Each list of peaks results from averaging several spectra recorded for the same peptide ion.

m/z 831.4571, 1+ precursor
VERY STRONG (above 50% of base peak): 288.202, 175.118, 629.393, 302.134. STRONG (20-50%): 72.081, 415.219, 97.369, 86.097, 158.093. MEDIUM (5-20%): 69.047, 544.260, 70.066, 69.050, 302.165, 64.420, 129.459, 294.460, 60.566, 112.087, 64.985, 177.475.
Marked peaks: 175.118 is y1 +R | 288.202 is y2 +I | 629.393 is y5 +VIE | 302.134 is b3 +SDV | 415.219 is b4 +I | 544.260 is b5 +E | 72.081 is imm V | 86.097 is imm L/I | 112.087 is imm R-NH3
Plausible peptides:
- SDVIEIR (confidence 0.99)
PTMs: none | Theoretical neutral mass: 830.4498 Da | Protein match: Pyruvate kinase I (pykF, P0AD61) | Residues: 198-204 | Taxon: Escherichia coli | Order not fixed by the main ion series: S1-D2

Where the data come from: Source organism: Escherichia coli. The technique used to fragment the peptides was HCD.